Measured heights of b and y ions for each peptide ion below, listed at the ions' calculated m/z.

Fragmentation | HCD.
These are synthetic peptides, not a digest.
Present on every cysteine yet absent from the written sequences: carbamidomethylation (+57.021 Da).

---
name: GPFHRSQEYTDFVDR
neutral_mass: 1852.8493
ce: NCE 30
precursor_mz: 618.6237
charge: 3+
productMz: [155.081, 175.119, 290.146, 298.159, 302.150, 341.675, 389.214, 405.704, 439.209, 470.225, 536.283, 551.757, 595.310, 602.281, 651.310, 659.794, 682.342, 708.331, 733.328, 752.357, 776.861, 782.863, 810.401, 840.376, 850.395, 898.921, 915.421, 939.443, 1044.463, 1102.506, 1172.522, 1259.554]
RelativeIntensity: [350, 310, 40, 50, 50, 40, 100, 160, 50, 460, 430, 330, 50, 130, 410, 280, 10, 380, 100, 520, 1000, 30, 50, 80, 910, 10, 230, 110, 100, 30, 20, 30]
label: ["b_2+", "y_1+", "y_2+", "b_5++", "b_3+", "b_6++", "y_3+", "b_7++", "b_4+", "b_8++", "y_4+", "b_9++", "b_5+", "b_10++", "y_5+", "b_11++", "b_6+", "y_11++", "b_12++", "y_6+", "y_12++", "b_13++", "b_7+", "b_14++", "y_13++", "y_14++", "y_7+", "b_8+", "y_8+", "b_9+", "y_9+", "y_10+"]

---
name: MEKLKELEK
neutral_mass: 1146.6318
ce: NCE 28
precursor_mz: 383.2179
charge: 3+
productMz: [147.113, 261.090, 276.155, 315.686, 323.692, 380.234, 389.185, 389.239, 436.749, 444.282, 501.270, 502.269, 508.803, 518.282, 646.377, 759.461]
RelativeIntensity: [534, 68, 125, 23, 34, 80, 34, 205, 23, 489, 57, 91, 1000, 330, 273, 420]
label: ["y_1+", "b_2+", "y_2+", "b_5++", "y_5++", "y_6++", "b_3+", "y_3+", "b_7++", "y_7++", "b_8++", "b_4+", "y_8++", "y_4+", "y_5+", "y_6+"]

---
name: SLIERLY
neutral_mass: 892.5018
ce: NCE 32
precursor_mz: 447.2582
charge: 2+
productMz: [182.081, 201.123, 295.165, 347.200, 451.266, 580.309, 599.351, 693.393, 806.477]
RelativeIntensity: [20, 170, 10, 20, 100, 460, 30, 1000, 20]
label: ["y_1+", "b_2+", "y_2+", "y_5++", "y_3+", "y_4+", "b_5+", "y_5+", "y_6+"]

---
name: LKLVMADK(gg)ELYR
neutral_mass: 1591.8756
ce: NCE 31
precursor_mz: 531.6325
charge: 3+
productMz: [175.119, 242.186, 338.182, 355.270, 411.727, 451.266, 454.339, 469.241, 504.759, 570.279, 571.816, 580.309, 585.379, 619.814, 656.416, 676.356, 740.403, 771.443, 822.447, 937.474, 1008.511, 1139.551, 1238.620]
RelativeIntensity: [360, 490, 710, 210, 370, 690, 170, 240, 340, 740, 40, 1000, 120, 400, 60, 370, 500, 140, 220, 290, 440, 410, 50]
label: ["y_1+", "b_2+", "y_2+", "b_3+", "y_5++", "y_3+", "b_4+", "y_6++", "y_7++", "y_8++", "b_9++", "y_4+", "b_5+", "y_9++", "b_6+", "y_10++", "y_11++", "b_7+", "y_5+", "y_6+", "y_7+", "y_8+", "y_9+"]

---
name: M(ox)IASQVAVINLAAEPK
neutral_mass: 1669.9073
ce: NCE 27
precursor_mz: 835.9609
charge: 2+
productMz: [147.113, 244.166, 261.127, 332.164, 373.208, 419.196, 444.245, 515.282, 547.254, 628.366, 646.323, 717.360, 742.409, 816.428, 855.493, 929.512, 954.562, 1025.599, 1043.555, 1124.667, 1156.639, 1252.726, 1339.758, 1410.795, 1523.879]
RelativeIntensity: [20, 250, 500, 610, 40, 90, 80, 120, 120, 60, 190, 80, 250, 70, 420, 50, 340, 1000, 20, 540, 30, 250, 610, 530, 20]
label: ["y_1+", "y_2+", "b_2+", "b_3+", "y_3+", "b_4+", "y_4+", "y_5+", "b_5+", "y_6+", "b_6+", "b_7+", "y_7+", "b_8+", "y_8+", "b_9+", "y_9+", "y_10+", "b_10+", "y_11+", "b_11+", "y_12+", "y_13+", "y_14+", "y_15+"]

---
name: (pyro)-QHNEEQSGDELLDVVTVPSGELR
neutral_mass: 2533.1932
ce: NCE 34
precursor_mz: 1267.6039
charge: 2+
productMz: [175.119, 249.098, 288.203, 363.141, 474.267, 492.184, 561.299, 621.226, 658.352, 749.285, 757.420, 836.317, 858.468, 893.338, 957.536, 1008.365, 1056.605, 1137.408, 1171.632, 1250.492, 1284.716, 1363.576, 1397.800, 1478.603, 1526.842, 1577.671, 1641.869, 1676.740, 1698.891, 1785.923, 1913.981]
RelativeIntensity: [90, 150, 130, 280, 30, 270, 30, 270, 1000, 160, 120, 50, 230, 20, 160, 100, 150, 120, 120, 70, 80, 40, 40, 60, 50, 30, 20, 10, 40, 50, 10]
label: ["y_1+", "b_2+", "y_2+", "b_3+", "y_4+", "b_4+", "y_5+", "b_5+", "y_6+", "b_6+", "y_7+", "b_7+", "y_8+", "b_8+", "y_9+", "b_9+", "y_10+", "b_10+", "y_11+", "b_11+", "y_12+", "b_12+", "y_13+", "b_13+", "y_14+", "b_14+", "y_15+", "b_15+", "y_16+", "y_17+", "y_18+"]

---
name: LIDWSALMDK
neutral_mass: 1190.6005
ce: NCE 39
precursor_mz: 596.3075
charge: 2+
productMz: [147.113, 227.175, 262.140, 342.202, 393.180, 506.264, 577.301, 664.333, 850.413, 965.440, 1078.524]
RelativeIntensity: [530, 480, 770, 270, 1000, 640, 400, 720, 360, 960, 170]
label: ["y_1+", "b_2+", "y_2+", "b_3+", "y_3+", "y_4+", "y_5+", "y_6+", "y_7+", "y_8+", "y_9+"]